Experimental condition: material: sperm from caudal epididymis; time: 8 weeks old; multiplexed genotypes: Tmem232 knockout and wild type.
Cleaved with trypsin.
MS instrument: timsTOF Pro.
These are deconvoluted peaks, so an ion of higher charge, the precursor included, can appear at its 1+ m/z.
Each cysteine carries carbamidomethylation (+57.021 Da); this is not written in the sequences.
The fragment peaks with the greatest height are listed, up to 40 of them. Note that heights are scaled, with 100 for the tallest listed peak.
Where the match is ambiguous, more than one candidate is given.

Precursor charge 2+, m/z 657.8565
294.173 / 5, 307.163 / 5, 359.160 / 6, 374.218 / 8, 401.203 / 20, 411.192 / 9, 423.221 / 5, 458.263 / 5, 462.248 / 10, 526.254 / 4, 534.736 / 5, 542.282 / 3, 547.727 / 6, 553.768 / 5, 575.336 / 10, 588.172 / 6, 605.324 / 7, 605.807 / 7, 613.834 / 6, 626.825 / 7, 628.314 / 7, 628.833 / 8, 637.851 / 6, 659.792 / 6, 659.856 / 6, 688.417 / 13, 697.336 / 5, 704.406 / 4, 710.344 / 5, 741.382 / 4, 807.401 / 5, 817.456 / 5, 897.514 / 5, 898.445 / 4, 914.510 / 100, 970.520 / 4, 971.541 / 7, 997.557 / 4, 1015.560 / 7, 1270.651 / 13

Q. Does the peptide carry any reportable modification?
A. No reportable modification.

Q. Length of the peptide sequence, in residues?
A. Number of residues: 12.

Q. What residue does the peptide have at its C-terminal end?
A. Arginine, i.e. R.

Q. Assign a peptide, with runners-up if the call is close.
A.
1) GEITPELLGVMR (prob. 0.99)

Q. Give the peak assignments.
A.
b4: 401.203
y4: 462.248
y5: 575.336
y6: 688.417
y7: 817.456
y8: 914.510
y9-18: 997.557
y9: 1015.560

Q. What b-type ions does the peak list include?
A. b4.

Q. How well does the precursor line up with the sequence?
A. The mass error is -2.2 ppm, as the calculated m/z is 657.8579.

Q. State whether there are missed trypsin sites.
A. No, none.